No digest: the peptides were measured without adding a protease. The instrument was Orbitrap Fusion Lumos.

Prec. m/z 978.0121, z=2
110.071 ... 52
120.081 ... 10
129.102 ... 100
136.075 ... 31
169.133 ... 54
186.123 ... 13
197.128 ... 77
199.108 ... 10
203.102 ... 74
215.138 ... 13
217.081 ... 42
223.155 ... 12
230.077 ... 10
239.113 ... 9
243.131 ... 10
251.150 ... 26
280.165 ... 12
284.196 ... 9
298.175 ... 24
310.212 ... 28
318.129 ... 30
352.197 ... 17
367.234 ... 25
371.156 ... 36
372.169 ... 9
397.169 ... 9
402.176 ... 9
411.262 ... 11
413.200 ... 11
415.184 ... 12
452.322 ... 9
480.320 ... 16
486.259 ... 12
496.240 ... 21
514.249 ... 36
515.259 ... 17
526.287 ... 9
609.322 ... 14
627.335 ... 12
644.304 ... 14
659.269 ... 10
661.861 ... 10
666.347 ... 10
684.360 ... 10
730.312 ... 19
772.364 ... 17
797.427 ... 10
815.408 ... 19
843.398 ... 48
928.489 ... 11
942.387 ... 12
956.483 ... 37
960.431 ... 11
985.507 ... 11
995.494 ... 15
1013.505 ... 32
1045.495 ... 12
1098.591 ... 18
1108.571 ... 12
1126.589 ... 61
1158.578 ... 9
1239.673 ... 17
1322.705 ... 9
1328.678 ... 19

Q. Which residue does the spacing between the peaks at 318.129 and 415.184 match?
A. The observed gap, 97.055, agrees with the residue mass of proline (P), 97.053.

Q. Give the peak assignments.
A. 203.102: y2; 1045.495: y9; 1158.578: y10; 1328.678: y12; 217.081: b2; 318.129: b3; 415.184: b4; 514.249: b5; 627.335: b6; 684.360: b7; 797.427: b8; 298.175: y3-18; 397.169: b4-18; 496.240: b5-18; 609.322: b6-18; 666.347: b7-18; 486.259: a5; 284.196: int IGI; 310.212: int PVI; 352.197: int THI; 367.234: int PVIG; 402.176: int YTH; 411.262: int TPVI; 413.200: int DTPV; 480.320: int PVIGI; 515.259: int YTHI; 110.071: immonium H; 136.075: immonium Y

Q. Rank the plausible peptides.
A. TDTPVIGILAQEYTHIPS
How sure: 0.99

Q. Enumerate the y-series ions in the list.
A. y2, y9, y10 and y12.

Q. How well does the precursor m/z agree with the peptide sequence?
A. Error +2.5 ppm vs. calculated m/z 978.0097.

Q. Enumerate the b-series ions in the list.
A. b2, b3, b4, b5, b6, b7 and b8.

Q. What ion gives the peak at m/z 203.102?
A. The identity of the m/z 203.102 peak is y2: the last 2 residues (PS), charge 1+.